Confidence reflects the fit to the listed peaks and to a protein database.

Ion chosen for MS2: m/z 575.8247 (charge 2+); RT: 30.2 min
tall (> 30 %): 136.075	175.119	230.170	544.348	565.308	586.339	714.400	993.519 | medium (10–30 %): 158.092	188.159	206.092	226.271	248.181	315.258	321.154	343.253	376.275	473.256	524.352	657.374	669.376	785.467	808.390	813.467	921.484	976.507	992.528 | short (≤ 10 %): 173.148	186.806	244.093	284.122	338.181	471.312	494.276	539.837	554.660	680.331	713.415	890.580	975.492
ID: (+229.16)-LQDAGVYR
Confidence: confident
Molecular formula: C48[13C]4H84N13[15N]O15
Precursor error: +0.3 ppm
Matched intensity: 65%
Bond coverage: 7 of 7
Protein: Programmed cell death 1 ligand 1 (CD274, Q9NZQ7)
Protein positions: 106-113
Taxon: Homo sapiens
Order not shown by the fragments: none
Fragment matches: imm Y at 136.075; y1-NH3 at 158.092; y1 at 175.119; whole tag at 230.170; internal QD at 244.093; a1 at 315.258; y2-NH3 at 321.154; y2 at 338.181; b1 at 343.253; b2 at 471.312; y4 at 494.276; y5 at 565.308; b3 at 586.339; b4 at 657.374; y6 at 680.331; b5 at 714.400; a6 at 785.467; y7 at 808.390; b6 at 813.467

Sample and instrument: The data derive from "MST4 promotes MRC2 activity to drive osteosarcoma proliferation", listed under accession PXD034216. The sample was prepared from Homo sapiens. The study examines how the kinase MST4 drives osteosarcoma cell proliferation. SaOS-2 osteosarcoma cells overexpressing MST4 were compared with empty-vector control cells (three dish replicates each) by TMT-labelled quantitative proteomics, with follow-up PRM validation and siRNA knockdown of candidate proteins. Conditions of this sample: strain: SaOS-2; material: osteosarcoma cells; tmt mix: MST4 overexpression and empty vector control, three replicates each. The enzyme used for digestion was trypsin. The fragmentation method was HCD, and the measurements were made on Orbitrap Fusion.